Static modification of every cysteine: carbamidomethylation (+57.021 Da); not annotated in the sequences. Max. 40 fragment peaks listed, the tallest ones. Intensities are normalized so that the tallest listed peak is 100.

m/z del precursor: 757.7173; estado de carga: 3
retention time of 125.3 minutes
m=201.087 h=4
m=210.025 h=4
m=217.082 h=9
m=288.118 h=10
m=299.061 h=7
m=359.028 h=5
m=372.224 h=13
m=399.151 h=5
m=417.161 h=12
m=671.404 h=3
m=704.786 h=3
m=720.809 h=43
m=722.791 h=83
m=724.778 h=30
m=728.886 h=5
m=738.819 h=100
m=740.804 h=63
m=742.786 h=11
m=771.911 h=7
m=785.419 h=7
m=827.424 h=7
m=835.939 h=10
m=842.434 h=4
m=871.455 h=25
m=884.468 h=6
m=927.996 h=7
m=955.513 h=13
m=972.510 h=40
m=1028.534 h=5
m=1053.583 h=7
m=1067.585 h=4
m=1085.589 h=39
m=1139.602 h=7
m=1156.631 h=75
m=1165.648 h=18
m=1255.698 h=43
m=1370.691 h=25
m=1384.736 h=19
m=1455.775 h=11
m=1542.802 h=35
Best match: TDAEIAQSAEVALSELRDPQK
Estimated confidence: 99%
Other possibilities: none found
PTMs: none | Elemental formula: C95H159N27O37 | Monoisotopic mass: 2270.1390 Da | Precursor error: -3.9 ppm | Explained intensity: 46% | Bond coverage: 13 of 20
Fragment ions: 201.087 [internal AE] | 217.082 [b2] | 288.118 [b3] | 372.224 [y3] | 399.151 [b4-H2O] | 417.161 [b4] | 771.911 [y14++] | 827.424 [y15-NH3++] | 835.939 [y15++] | 871.455 [y16++] | 927.996 [y17++] | 972.510 [y8] | 1067.585 [y9-H2O] | 1085.589 [y9] | 1139.602 [y10-NH3] | 1156.631 [y10] | 1255.698 [y11] | 1384.736 [y12] | 1455.775 [y13] | 1542.802 [y14]

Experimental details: Sample from Chlamydomonas reinhardtii. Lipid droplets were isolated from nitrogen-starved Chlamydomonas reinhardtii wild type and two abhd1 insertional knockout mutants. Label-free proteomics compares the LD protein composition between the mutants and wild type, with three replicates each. Sample conditions: material: isolated lipid droplets; treatment: nitrogen starvation; genotype: abhd1-1 knockout. The digest was prepared with trypsin. The measurements were made on Q Exactive HF.